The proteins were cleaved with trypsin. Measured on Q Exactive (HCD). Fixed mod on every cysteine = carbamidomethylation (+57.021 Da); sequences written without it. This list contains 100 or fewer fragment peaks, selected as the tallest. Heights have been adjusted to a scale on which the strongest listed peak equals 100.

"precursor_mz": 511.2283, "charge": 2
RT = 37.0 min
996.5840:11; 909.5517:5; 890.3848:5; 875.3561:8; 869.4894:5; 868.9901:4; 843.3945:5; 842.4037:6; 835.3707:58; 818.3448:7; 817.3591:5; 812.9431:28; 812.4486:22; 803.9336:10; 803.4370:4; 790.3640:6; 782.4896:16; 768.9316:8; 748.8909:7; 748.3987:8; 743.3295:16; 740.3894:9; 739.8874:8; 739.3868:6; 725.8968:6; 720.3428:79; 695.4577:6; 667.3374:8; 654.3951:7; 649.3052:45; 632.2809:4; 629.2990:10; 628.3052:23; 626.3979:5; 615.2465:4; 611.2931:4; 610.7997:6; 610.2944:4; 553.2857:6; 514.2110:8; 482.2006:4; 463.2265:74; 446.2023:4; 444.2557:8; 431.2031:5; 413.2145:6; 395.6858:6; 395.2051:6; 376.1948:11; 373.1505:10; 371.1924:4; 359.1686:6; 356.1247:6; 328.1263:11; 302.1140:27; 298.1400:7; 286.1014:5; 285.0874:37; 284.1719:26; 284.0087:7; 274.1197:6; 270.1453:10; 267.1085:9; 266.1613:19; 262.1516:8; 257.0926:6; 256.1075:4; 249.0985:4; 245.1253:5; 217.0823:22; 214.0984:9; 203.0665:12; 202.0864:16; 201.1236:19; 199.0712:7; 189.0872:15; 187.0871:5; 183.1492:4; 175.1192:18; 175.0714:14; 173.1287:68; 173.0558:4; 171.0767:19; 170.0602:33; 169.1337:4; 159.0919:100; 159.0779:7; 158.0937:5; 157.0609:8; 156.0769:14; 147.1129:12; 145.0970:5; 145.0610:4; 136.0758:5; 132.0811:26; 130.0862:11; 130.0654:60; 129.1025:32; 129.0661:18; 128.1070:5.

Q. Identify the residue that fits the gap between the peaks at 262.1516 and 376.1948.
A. That is a gap of 114.0432, so it matches asparagine (N) (residue mass 114.0429).

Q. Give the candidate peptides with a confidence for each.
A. WDAWSNSR
Confidence in the match: 0.99

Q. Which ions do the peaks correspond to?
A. 175.1192 is y1; 262.1516 is y2; 376.1948 is y3; 463.2265 is y4; 649.3052 is y5; 720.3428 is y6; 835.3707 is y7; 302.1140 is b2; 373.1505 is b3; 158.0937 is y1-NH3; 245.1253 is y2-NH3; 359.1686 is y3-NH3; 446.2023 is y4-NH3; 632.2809 is y5-NH3; 817.3591 is y7-H2O; 818.3448 is y7-NH3; 274.1197 is a2; 159.0919 is imm(W)

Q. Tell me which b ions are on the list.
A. b2 and b3.

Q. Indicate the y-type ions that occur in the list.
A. y1, y2, y3, y4, y5, y6 and y7.

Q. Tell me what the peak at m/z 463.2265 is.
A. The ion observed at m/z 463.2265 is y4. It represents the last 4 residues (SNSR), charge 1+.

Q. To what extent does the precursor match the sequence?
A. m/z (calc) = 511.2279; error = +0.7 ppm.